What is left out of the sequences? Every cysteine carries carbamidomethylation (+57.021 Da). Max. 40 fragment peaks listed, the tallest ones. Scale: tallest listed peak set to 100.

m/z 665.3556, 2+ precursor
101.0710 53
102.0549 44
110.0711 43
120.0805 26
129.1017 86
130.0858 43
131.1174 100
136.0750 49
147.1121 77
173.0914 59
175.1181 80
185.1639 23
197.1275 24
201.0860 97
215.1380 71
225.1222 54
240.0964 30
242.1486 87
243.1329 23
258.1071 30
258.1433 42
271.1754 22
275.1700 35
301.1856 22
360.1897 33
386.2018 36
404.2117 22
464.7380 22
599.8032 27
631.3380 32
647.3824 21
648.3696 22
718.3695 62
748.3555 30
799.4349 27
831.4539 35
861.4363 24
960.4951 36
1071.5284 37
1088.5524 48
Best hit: LQQELSNIEQK
Assignment confidence: 99%
Mods: none | Chemical formula: C56H96N16O21 | Cleavages seen: 8 of 10 | Protein's organism: Sparus aurata | Order not fixed by the main ion series: L1-Q2, N7-I8
What each peak is:
- 101.0710: imm. Q
- 102.0549: imm. E
- 129.1017: y1-H2O
- 130.0858: y1-NH3
- 147.1121: y1
- 225.1222: b2-NH3
- 242.1486: b2
- 258.1433: y2-NH3
- 275.1700: y2
- 386.2018: y3-H2O
- 404.2117: y3
- 599.8032: y10-H2O 2+
- 631.3380: y5
- 718.3695: y6
- 831.4539: y7
- 960.4951: y8
- 1071.5284: y9-NH3
- 1088.5524: y9

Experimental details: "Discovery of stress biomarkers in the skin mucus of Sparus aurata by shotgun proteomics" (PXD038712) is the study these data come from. The sample is from Sparus aurata. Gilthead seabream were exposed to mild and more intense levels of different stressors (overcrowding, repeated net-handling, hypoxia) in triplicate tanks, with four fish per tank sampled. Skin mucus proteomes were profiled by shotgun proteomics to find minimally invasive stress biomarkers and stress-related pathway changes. Experimental condition: material: skin mucus; treatment: hypoxia. The digestion used trypsin. The instrument was Q Exactive.